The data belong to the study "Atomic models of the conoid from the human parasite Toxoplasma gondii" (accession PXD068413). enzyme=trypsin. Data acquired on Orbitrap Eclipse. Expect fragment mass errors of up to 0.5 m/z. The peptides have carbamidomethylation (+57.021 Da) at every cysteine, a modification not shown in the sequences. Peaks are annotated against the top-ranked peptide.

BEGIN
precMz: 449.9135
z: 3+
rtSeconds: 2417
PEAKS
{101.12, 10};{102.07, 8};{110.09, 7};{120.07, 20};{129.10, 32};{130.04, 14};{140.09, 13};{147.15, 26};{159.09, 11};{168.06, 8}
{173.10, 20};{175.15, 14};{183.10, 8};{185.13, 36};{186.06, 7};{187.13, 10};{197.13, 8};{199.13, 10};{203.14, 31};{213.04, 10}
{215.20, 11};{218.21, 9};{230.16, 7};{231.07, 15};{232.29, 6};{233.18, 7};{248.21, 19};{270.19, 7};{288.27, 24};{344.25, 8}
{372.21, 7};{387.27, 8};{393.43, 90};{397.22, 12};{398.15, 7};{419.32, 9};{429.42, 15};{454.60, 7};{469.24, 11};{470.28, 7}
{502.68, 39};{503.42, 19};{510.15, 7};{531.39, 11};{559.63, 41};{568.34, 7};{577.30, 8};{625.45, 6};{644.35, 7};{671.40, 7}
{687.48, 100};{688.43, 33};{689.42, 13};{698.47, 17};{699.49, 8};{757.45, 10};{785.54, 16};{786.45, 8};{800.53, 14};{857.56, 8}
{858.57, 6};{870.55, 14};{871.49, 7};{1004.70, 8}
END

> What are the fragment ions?
147.15 is y1 | 248.21 is y2 | 644.35 is y6 | 800.53 is y7 | 857.56 is y8 | 429.42 is y8++ | 1004.70 is y9 | 502.68 is y9++ | 559.63 is y10++ | 231.07 is b2 | 344.25 is b3 | 129.10 is y1-H2O | 230.16 is y2-H2O | 213.04 is b2-H2O | 203.14 is a2 | 120.07 is imm F

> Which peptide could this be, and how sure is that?
TELFGRPLGETK [99%]

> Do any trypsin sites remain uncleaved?
Count: 0.